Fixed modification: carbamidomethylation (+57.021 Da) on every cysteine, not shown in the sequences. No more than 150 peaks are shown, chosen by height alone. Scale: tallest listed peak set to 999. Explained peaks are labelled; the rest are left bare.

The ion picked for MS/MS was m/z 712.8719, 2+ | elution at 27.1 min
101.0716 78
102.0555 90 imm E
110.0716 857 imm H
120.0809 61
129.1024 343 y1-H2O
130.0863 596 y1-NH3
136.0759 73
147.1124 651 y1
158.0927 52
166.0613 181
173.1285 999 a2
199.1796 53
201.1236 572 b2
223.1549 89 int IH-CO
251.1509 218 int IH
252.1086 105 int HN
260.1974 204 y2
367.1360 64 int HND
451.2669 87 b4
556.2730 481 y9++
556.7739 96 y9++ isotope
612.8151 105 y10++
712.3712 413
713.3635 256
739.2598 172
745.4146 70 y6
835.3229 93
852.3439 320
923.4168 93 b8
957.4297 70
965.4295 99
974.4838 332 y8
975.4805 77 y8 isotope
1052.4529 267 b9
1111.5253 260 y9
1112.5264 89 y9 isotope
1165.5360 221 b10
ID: TVIHNDNEELIK
ID confidence: firm, 99%
Modifications: none
Formula: C61H101N17O22
Calculated mass: 1423.7307 Da
Mass error: -1.0 ppm
Residues whose order the peaks leave open: T1-V2, N5-D6, N7-E8

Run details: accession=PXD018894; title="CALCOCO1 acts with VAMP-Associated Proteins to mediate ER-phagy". The specimen is from Homo sapiens. The sample: strain: Flp-In T-REx HEK293; material: cell lysate; genotype: stable expression of EGFP-CALCOCO1; treatment: bait: EGFP-CALCOCO1; extract: GFP immunoprecipitate. Proteolysis was carried out with trypsin. Spectra were recorded on Q Exactive using HCD fragmentation.